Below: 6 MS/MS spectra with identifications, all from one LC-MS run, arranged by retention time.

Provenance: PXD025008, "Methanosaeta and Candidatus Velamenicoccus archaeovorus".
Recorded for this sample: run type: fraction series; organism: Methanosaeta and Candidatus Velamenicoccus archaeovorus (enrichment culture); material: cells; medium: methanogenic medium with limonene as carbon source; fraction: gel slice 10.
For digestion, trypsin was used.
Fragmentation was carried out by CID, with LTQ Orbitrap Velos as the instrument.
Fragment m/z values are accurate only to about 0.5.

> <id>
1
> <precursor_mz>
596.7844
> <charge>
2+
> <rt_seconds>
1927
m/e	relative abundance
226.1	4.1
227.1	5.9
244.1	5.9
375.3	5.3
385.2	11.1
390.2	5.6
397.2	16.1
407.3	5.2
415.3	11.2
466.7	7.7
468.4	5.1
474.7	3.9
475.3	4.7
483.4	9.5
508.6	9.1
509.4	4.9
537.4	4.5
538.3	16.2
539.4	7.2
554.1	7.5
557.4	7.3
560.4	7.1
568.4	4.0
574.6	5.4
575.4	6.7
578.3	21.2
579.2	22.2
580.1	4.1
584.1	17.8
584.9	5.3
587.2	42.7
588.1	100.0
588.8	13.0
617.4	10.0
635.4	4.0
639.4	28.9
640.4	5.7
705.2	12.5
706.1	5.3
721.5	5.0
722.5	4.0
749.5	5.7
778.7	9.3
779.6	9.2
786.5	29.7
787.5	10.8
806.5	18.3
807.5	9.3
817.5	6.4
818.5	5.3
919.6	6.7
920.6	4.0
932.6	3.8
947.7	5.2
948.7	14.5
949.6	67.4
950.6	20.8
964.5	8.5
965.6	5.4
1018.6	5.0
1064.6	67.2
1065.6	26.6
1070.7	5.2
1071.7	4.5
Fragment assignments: 226.1 -> b2-H2O+, 227.1 -> b2-NH3+, 244.1 -> b2+, 375.3 -> y3+, 390.2 -> b3-NH3+, 407.3 -> b3+, 475.3 -> y7++, 538.3 -> y4+, 539.4 -> y4+ isotope, 588.1 -> p-H2O++, 639.4 -> y5+, 640.4 -> y5+ isotope, 786.5 -> y6+, 787.5 -> y6+ isotope, 949.6 -> y7+, 950.6 -> y7+ isotope, 1018.6 -> b8+, 1064.6 -> y8+, 1065.6 -> y8+ isotope
Suggested sequence: KDYFTYAER, probability 99%
Molecular formula: C55H77N13O17
Calculated monoisotopic mass: 1191.5560 Da
Matched intensity: 51%

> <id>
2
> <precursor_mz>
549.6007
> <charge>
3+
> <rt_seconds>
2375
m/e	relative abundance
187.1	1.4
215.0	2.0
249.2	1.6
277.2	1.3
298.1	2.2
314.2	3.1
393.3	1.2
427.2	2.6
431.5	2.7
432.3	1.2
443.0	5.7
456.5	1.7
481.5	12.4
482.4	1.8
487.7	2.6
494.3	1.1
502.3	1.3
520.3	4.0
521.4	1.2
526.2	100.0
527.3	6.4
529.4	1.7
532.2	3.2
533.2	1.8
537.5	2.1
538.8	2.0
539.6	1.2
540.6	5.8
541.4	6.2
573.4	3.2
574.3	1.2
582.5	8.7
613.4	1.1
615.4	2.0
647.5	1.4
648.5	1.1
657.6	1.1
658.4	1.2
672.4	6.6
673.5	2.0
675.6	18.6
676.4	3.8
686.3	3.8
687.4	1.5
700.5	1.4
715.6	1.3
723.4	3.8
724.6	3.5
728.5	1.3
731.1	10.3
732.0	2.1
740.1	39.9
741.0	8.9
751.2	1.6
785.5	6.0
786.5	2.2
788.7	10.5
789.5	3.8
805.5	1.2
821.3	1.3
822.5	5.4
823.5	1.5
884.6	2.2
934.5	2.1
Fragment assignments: 298.1 -> b3+, 481.5 -> y8++, 526.2 -> y13+++, 582.5 -> y10++, 675.6 -> y11++, 731.1 -> y12-H2O++, 740.1 -> y12++, 785.5 -> b7+, 786.5 -> b7+ isotope, 788.7 -> y13++
Suggested sequence: APEWSDVSKEELEK, probability 99%
Molecular formula: C72H111N17O27
Calculated monoisotopic mass: 1645.7835 Da
Matched intensity: 60%

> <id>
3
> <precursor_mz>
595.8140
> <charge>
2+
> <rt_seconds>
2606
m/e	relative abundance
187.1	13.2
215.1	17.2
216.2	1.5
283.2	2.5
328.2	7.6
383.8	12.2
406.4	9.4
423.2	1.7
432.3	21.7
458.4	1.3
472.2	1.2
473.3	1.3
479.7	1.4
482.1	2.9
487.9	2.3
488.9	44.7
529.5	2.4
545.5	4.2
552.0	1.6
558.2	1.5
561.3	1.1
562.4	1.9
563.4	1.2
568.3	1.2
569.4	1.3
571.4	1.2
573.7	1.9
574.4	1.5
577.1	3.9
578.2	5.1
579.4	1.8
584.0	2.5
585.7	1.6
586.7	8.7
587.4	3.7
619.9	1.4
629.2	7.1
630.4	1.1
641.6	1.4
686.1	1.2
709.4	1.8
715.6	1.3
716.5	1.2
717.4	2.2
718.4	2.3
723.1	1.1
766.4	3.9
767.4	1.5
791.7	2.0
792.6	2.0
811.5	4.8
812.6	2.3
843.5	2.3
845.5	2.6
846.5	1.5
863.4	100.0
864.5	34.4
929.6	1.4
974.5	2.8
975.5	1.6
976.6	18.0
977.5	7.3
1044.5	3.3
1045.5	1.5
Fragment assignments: 187.1 -> a2+, 215.1 -> b2+, 328.2 -> b3+, 383.8 -> y6++ or b7++, 432.3 -> y7++, 482.1 -> y4+, 488.9 -> y8++, 586.7 -> p-H2O++, 629.2 -> y5+, 630.4 -> y5+ isotope, 845.5 -> y7-H2O+, 846.5 -> y7-H2O+ isotope, 863.4 -> y7+, 864.5 -> y7+ isotope, 976.6 -> y8+, 977.5 -> y8+ isotope, 1044.5 -> b9+, 1045.5 -> b9+ isotope
Suggested sequence: TLLPHFGYDK, probability 99%
Molecular formula: C57H83N13O15
Calculated monoisotopic mass: 1189.6132 Da
Matched intensity: 75%

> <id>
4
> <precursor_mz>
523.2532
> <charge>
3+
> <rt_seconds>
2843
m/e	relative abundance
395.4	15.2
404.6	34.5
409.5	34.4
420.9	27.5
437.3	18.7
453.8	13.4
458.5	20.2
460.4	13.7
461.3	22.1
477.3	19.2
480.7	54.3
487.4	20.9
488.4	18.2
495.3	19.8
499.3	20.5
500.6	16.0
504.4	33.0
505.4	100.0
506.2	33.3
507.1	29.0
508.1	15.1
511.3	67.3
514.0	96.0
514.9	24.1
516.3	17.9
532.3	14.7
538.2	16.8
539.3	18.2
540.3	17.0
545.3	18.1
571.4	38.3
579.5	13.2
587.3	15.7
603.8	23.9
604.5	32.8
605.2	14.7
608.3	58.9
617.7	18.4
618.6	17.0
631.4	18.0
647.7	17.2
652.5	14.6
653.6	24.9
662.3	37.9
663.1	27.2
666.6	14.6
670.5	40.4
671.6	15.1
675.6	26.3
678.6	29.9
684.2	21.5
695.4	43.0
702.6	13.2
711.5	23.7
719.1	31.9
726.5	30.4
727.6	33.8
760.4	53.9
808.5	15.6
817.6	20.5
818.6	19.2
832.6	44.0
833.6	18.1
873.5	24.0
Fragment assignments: 404.6 -> y7++, 437.3 -> b8++, 461.3 -> y4+, 480.7 -> b9++, 532.3 -> b5+, 608.3 -> y5+, 631.4 -> b6+, 695.4 -> y6+, 711.5 -> b13++, 760.4 -> b7+, 808.5 -> y7+, 873.5 -> b8+
Suggested sequence: ISSDEVELSFEGQK, probability 99%
Molecular formula: C67H106N16O27
Calculated monoisotopic mass: 1566.7413 Da
Matched intensity: 22%

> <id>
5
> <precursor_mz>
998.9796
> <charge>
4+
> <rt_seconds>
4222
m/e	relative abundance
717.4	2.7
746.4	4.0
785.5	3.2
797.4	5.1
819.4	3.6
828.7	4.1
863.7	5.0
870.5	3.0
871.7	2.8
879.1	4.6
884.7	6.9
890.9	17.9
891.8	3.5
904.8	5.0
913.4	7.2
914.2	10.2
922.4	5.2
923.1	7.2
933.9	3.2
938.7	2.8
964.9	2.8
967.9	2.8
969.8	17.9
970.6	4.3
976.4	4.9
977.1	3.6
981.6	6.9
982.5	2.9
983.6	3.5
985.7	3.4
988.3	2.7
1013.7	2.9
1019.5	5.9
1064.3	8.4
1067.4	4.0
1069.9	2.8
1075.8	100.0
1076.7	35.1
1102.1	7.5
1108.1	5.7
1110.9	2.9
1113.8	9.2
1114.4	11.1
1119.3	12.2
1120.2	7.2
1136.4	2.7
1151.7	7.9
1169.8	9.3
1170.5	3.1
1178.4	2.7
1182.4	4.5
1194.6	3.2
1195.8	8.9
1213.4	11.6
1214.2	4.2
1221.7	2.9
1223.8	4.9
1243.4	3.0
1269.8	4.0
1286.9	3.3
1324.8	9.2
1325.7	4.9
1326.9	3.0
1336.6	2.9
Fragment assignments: 969.8 -> y16++, 1075.8 -> y18++, 1113.8 -> y29+++, 1119.3 -> y19++, 1169.8 -> y20++, 1195.8 -> b10+, 1213.4 -> y21++, 1324.8 -> b11+, 1325.7 -> b11+ isotope
Suggested sequence: SYYQILGLEKEPFSTSPDPDFFYQSQEHQAALTR, probability 90%
Molecular formula: C182H262N44O58
Calculated monoisotopic mass: 3991.8905 Da
Matched intensity: 39%

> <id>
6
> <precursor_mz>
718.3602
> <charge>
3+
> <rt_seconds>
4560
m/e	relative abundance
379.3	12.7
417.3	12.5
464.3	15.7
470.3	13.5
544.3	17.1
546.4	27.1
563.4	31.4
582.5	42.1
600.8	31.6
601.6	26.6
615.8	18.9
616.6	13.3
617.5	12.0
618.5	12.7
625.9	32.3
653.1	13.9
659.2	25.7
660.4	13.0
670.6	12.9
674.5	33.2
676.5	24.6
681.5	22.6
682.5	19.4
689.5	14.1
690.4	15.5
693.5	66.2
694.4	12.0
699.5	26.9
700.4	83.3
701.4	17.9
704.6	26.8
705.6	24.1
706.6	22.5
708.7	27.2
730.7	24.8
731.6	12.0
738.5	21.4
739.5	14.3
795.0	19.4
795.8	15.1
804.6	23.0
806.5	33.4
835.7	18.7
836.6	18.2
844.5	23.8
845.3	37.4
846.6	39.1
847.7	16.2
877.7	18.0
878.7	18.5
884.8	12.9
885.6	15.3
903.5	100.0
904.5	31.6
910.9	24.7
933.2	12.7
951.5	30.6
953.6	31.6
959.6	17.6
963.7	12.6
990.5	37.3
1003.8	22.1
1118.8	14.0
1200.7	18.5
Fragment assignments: 417.3 -> y3+, 544.3 -> b10++, 546.4 -> y4+, 582.5 -> y9++, 600.8 -> b11++, 625.9 -> y10++, 674.5 -> b12++, 693.5 -> y5+, 694.4 -> y5+ isotope, 804.6 -> b14++, 806.5 -> y6+, 846.6 -> y14++, 903.5 -> b8+, 904.5 -> b8+ isotope, 953.6 -> y7+, 990.5 -> b9+, 1003.8 -> y17++, 1200.7 -> b11+
Suggested sequence: FAENPSAWSPLFLFEEIR, probability 99%
Molecular formula: C103H145N23O28
Calculated monoisotopic mass: 2152.0629 Da
Matched intensity: 39%